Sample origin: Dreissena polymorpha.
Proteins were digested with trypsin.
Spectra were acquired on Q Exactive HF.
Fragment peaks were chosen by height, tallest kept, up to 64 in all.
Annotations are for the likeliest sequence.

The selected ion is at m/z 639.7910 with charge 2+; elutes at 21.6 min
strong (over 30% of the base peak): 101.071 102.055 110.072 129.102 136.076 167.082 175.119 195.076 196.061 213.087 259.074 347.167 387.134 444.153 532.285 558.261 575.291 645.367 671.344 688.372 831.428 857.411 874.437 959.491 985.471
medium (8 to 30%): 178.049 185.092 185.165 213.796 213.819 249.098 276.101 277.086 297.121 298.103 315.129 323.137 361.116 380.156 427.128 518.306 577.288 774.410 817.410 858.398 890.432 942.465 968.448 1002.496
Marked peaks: immonium Q 101.07; a1 102.06; y1 175.12; b2-64 213.09; b2-18 259.07; internal M[Oxidation]Q 276.10; b2 277.09; internal QGE-18 297.12; internal QGE 315.13; y3 347.17; b3-18 387.13; b4-18 444.15; y5-17 558.26; y5 575.29; y6-17 671.34; y6 688.37; y7 817.41; y8-17 857.41; y8 874.44; y9-17 985.47; y9 1002.50
Candidates:
  EM[Oxidation]QGELGK[Carbamyl]GDR	probable
PTMs: oxidation on M2 and carbamylation on K8
Elemental formula: C49H83N17O21S
Calculated mass: 1277.5670 Da
Mass error: +0.3 ppm
Explained intensity: 56%
Backbone bonds with an ion: 7 of 10
Precursor neutral mass: 1277.567 Da